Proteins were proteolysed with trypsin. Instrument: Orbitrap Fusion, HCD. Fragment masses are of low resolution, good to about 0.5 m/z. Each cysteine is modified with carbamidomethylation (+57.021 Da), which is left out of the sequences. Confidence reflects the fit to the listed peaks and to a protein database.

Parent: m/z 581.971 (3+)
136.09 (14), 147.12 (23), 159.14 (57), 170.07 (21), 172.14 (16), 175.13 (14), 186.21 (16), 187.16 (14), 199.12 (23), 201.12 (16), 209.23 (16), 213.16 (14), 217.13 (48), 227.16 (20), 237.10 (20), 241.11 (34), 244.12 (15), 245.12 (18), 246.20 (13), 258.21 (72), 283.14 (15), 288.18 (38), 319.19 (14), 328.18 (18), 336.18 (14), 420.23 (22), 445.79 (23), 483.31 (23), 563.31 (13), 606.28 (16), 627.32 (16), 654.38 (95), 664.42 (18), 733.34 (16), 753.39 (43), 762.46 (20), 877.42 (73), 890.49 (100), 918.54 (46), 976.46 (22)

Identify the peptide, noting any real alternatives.
HVVFGNVTPETMSVVK
P(correct): 99%

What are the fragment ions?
[(147.12, "y1+"), (246.20, "y2+"), (217.13, "y4++"), (563.31, "y5+"), (664.42, "y6+"), (890.49, "y8+"), (445.79, "y8++"), (237.10, "b2+"), (336.18, "b3+"), (483.31, "b4+"), (654.38, "b6+"), (753.39, "b7+"), (209.23, "a2+")]

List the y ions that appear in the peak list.
y1, y2, y4, y5, y6 and y8.

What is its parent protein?
Peptidyl-prolyl cis-trans isomerase (AB1Y20_022362, A0AB34JIL1), residues 133 to 148.

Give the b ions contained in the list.
b2, b3, b4, b6 and b7.